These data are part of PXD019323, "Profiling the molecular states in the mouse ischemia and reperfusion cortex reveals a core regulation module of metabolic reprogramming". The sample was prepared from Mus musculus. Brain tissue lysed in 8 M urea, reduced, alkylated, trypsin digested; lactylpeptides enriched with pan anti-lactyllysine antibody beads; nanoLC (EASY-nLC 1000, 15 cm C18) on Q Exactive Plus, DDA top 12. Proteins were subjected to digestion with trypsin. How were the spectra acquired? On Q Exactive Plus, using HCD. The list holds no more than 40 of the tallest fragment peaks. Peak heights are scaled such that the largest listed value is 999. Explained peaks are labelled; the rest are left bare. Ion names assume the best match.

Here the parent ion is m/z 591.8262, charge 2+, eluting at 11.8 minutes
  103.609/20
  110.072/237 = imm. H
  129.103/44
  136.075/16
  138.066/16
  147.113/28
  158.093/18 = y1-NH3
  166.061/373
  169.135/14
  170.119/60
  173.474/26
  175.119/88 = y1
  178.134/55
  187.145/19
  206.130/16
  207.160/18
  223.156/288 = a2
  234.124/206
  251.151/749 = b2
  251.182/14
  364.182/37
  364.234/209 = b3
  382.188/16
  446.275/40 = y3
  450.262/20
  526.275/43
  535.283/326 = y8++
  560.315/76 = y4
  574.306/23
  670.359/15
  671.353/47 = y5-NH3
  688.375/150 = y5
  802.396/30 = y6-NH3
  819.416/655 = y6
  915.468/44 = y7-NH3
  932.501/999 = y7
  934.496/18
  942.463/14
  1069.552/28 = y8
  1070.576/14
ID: IHLMQNGK(hib)R [probable, 90%]
Theoretical neutral mass: 1181.6339 Da; Precursor error: +3.3 ppm; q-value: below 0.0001; Measured neutral mass: 1181.638 Da